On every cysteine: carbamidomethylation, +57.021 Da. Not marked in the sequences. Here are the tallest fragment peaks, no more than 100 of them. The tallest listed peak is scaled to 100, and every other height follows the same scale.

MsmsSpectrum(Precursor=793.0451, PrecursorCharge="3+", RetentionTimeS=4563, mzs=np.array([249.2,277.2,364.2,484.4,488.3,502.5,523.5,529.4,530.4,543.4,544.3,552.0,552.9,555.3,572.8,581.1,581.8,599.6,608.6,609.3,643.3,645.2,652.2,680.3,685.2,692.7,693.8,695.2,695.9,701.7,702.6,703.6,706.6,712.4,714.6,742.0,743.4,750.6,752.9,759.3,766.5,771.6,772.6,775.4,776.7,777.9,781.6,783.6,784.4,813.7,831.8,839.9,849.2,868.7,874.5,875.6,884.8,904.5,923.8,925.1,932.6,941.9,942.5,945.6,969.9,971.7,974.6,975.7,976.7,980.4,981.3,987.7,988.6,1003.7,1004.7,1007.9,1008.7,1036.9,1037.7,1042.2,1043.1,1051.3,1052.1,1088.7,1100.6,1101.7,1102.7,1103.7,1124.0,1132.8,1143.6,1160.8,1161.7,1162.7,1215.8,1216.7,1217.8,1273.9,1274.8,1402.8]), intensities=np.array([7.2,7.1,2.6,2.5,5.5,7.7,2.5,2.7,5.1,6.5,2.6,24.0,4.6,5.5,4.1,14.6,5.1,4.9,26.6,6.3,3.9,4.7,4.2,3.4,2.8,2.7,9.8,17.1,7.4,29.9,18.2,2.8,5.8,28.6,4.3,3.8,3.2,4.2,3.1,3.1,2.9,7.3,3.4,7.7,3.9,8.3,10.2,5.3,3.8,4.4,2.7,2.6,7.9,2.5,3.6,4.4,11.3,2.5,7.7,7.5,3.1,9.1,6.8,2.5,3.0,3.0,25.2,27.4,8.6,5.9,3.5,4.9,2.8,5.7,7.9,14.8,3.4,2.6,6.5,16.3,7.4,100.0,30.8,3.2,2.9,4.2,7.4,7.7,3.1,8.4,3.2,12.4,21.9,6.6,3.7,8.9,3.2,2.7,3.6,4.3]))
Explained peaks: none
Interpretation: no reliable match

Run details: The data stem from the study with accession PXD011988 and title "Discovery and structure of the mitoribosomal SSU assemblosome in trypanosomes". The sample material stems from Trypanosoma brucei brucei TREU927. Experimental condition: strain: TREU927; material: affinity-purified mitoribosomal small subunit assembly intermediate. Proteolytic enzyme: trypsin. Data were collected on LTQ Orbitrap Elite. Fragment m/z values are accurate only to about 0.5.